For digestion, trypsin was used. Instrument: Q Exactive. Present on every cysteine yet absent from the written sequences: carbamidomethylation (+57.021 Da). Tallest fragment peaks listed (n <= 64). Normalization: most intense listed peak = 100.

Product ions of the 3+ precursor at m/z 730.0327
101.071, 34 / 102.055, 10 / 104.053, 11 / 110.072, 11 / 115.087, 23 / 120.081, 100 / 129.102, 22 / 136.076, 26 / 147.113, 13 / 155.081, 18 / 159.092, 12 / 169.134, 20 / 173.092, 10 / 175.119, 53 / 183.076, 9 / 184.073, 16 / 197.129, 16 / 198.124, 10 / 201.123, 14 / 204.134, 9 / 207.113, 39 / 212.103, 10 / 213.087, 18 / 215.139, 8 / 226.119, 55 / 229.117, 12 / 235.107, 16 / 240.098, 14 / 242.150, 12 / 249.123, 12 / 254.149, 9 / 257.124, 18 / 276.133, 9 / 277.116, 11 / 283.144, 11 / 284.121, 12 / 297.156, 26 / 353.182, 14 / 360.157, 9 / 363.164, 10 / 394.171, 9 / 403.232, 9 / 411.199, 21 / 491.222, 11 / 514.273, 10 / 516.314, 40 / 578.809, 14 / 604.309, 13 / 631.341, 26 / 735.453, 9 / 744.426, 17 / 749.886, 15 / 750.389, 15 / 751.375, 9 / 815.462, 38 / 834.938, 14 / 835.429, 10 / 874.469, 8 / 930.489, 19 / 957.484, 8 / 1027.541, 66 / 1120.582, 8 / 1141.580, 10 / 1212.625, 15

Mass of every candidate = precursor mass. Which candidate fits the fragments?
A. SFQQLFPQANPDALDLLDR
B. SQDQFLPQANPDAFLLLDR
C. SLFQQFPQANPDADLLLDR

(A)
Totals of matched b and y ions: 16 for A, 3 for B and 13 for C.

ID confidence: 90%
Fragment annotation:
* 175.119 = y(1)
* 403.232 = y(3)
* 516.314 = y(4)
* 631.341 = y(5)
* 744.426 = y(6)
* 815.462 = y(7)
* 930.489 = y(8)
* 1027.541 = y(9)
* 514.273 = y(9) 2+
* 1141.580 = y(10)
* 1212.625 = y(11)
* 235.107 = b(2)
* 363.164 = b(3)
* 491.222 = b(4)
* 604.309 = b(5)
* 751.375 = b(6)
* 207.113 = a(2)
* 198.124 = PQ-CO internal
* 201.123 = LD-CO internal
* 212.103 = NP internal
* 213.087 = PD internal
* 226.119 = PQ internal
* 229.117 = LD internal
* 242.150 = QL internal
* 257.124 = QQ internal
* 276.133 = FQ internal
* 297.156 = PQA internal
* 411.199 = PQAN internal
* 101.071 = Imm-Q
* 120.081 = Imm-F